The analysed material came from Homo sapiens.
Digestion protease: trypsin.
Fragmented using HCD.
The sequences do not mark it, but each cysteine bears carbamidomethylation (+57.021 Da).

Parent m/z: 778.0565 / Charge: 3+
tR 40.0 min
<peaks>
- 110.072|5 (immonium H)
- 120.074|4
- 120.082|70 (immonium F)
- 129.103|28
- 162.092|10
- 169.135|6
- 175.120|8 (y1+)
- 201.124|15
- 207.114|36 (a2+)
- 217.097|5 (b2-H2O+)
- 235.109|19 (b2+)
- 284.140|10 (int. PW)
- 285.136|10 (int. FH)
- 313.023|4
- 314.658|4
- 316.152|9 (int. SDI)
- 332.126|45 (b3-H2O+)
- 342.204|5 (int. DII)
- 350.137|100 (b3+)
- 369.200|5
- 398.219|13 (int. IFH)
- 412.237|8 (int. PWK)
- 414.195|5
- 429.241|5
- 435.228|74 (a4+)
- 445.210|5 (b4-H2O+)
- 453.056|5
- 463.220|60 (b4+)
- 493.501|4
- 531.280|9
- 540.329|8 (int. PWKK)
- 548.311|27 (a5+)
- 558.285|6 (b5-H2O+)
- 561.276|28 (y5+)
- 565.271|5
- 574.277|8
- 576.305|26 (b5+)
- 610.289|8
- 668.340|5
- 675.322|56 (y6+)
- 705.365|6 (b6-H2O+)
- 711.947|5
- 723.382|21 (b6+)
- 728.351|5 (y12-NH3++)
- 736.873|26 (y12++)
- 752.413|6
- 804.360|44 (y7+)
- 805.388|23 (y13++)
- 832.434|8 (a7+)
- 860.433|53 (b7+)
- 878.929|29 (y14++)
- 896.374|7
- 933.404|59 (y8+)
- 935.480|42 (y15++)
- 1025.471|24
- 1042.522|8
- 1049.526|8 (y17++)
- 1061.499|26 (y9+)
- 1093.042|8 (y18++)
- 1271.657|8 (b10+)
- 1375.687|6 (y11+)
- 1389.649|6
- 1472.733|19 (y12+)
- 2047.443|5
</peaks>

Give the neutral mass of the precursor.
(m/z − 1.00728) × 3 = 2331.148 Da.

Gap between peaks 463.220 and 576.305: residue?
It works out to 113.085, which fits leucine or isoleucine (L/I) (residue mass 113.084).

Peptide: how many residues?
19 residues long.

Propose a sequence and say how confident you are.
FSDIIFHPWKKEENGNQSR 99%